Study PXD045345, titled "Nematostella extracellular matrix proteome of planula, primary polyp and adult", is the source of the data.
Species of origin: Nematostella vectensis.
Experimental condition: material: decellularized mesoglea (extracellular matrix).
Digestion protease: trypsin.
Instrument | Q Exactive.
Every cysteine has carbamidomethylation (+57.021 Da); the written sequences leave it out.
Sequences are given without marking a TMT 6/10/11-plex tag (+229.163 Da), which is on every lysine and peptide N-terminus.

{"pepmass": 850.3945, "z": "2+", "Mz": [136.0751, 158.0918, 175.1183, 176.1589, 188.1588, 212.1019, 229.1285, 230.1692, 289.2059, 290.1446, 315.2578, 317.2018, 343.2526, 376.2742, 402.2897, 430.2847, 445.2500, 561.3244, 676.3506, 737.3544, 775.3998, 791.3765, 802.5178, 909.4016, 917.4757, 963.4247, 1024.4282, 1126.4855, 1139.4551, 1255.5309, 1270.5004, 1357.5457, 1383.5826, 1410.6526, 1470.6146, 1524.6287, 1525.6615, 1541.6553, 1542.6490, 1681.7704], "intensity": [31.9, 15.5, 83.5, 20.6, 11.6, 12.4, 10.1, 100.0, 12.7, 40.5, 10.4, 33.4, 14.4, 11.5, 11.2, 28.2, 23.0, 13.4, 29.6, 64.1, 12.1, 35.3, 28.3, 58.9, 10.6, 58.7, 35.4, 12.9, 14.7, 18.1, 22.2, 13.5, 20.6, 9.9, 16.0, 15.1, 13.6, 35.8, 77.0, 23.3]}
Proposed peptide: SLMDDGDYEQAAR (prob. 99%)
Modified residues: only the fixed ones
Mass error: +1.3 ppm
Share of listed intensity explained: 67%
Backbone bonds with an ion: 10 of 12
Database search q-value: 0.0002
Source protein: Vacuolar protein sorting-associated protein 41 homolog (NEMVEDRAFT_v1g184544, A7S1I7)
Residues: 356-368
Species: Nematostella vectensis
Residues whose order the peaks leave open: G6-D7
Peak annotations:
whole tag 230.1692
y(1) 175.1183
y(6) 737.3544
y(8) 909.4016
b(7) 963.4247
y(9) 1024.4282
b(5) 791.3765
b(1) 317.2018
Y immonium 136.0751
b(4) 676.3506
b(2) 430.2847
y(4) 445.2500
y(11) 1270.5004
b(10) 1383.5826
b(9) 1255.5309
y(1)-NH3 158.0918
y(10) 1139.4551
b(12) 1525.6615
b(3) 561.3244
b(8) 1126.4855
a(1) 289.2059
a(2) 402.2897
y(2)-NH3 229.1285